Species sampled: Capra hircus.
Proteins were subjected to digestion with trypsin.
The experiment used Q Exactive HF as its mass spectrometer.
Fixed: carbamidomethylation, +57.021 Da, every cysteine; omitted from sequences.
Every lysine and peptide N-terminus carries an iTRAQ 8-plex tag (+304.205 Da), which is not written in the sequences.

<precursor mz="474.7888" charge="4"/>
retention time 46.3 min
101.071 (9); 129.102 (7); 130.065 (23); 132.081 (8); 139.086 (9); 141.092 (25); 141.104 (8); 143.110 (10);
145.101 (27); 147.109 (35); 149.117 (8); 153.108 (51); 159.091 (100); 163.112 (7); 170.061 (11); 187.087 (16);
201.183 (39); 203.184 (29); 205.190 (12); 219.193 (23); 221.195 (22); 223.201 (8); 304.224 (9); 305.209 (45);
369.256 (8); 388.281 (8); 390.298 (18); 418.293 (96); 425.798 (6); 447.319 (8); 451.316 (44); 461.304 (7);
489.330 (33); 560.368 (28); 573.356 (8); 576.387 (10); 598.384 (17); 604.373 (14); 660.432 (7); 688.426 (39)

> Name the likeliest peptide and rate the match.
IWFDKFK (very strong, 99%)

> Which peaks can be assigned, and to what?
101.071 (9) none; 129.102 (7) none; 130.065 (23) none; 132.081 (8) none; 139.086 (9) none; 141.092 (25) none; 141.104 (8) none; 143.110 (10) none;
145.101 (27) none; 147.109 (35) none; 149.117 (8) none; 153.108 (51) none; 159.091 (100) immonium W; 163.112 (7) none; 170.061 (11) none; 187.087 (16) none;
201.183 (39) none; 203.184 (29) none; 205.190 (12) none; 219.193 (23) none; 221.195 (22) none; 223.201 (8) none; 304.224 (9) none; 305.209 (45) whole tag;
369.256 (8) none; 388.281 (8) none; 390.298 (18) a1+; 418.293 (96) b1+; 425.798 (6) none; 447.319 (8) none; 451.316 (44) y1+; 461.304 (7) none;
489.330 (33) none; 560.368 (28) none; 573.356 (8) y4++; 576.387 (10) none; 598.384 (17) y2+; 604.373 (14) b2+; 660.432 (7) none; 688.426 (39) none

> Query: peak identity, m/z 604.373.
Ion: b2+. m/z: 604.373. Corresponds to the first 2 residues (IW), charge 1+.